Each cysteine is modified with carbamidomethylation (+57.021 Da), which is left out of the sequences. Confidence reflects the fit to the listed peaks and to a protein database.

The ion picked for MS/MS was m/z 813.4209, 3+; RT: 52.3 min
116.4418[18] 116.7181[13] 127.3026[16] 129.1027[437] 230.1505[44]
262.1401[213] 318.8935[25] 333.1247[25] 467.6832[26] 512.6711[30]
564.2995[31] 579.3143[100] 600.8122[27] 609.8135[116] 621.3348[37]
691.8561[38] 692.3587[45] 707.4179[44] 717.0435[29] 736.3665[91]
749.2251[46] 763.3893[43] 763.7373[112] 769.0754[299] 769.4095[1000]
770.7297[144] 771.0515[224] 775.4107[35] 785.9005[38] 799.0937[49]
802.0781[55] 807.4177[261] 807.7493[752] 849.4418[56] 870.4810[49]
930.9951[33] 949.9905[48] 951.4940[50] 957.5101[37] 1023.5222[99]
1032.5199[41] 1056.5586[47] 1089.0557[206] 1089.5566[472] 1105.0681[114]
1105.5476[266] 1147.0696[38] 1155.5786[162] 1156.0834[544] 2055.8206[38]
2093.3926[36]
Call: KTYFTEKEVQQWYKGFIKD
Estimated confidence: 99%
Also possible: none found
Mods: none | Formula: C116H168N26O32 | Share of listed intensity explained: 41% | Bond coverage: 10 of 18 | Protein's organism: Homo sapiens | Observed mass: 2437.241 Da | Residues whose order the peaks leave open: T5-Q11, G15-F16, K18-D19
Annotation:
262.1401 → y2
579.3143 → y5
707.4179 → y6
870.4810 → y7
1056.5586 → y8
949.9905 → y15(2+)
1023.5222 → y16(2+)
1105.0681 → y17(2+)
1155.5786 → y18(2+)
230.1505 → b2
691.8561 → b11(2+)
1032.5199 → b16(2+)
1089.0557 → b17(2+)
1147.0696 → y18-NH3(2+)
807.4177 → prec-H2O(3+)
807.7493 → prec-NH3(3+)
692.3587 → b11(2+) M+1
1089.5566 → b17(2+) M+1

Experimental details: The sample analysed here came from Homo sapiens. Fragmented using HCD.